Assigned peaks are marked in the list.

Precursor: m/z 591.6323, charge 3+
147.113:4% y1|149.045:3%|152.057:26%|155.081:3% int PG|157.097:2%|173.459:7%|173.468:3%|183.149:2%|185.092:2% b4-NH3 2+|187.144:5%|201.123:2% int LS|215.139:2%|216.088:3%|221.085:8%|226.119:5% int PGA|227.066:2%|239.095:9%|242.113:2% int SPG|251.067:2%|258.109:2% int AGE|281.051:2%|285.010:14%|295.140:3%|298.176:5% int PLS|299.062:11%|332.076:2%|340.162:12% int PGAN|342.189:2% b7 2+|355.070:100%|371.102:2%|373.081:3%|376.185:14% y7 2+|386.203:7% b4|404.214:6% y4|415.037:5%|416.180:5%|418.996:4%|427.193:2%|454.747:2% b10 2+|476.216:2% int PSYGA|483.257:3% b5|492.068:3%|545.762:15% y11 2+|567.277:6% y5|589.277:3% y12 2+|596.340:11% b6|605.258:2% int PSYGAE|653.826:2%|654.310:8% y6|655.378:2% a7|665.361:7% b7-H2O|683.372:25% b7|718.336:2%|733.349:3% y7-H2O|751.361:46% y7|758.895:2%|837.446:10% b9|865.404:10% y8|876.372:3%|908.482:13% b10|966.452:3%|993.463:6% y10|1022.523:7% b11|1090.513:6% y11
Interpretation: KAGEPLSPGANPSYGAEK, probability 0.99
Formula: C77H121N21O27; Theoretical neutral mass: 1771.8741 Da; Explained intensity: 51%; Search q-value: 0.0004; Neutral mass: 1771.875 Da; Stretches of unproven order: K1-E4, G15-E17

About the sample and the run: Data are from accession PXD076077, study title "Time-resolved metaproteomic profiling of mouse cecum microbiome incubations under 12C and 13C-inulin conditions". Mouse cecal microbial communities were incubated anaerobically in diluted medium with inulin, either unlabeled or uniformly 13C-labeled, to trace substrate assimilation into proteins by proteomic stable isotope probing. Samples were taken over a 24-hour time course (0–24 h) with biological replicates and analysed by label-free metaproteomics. The peptides come from proteins digested with trypsin. Instrument: Orbitrap Fusion, HCD.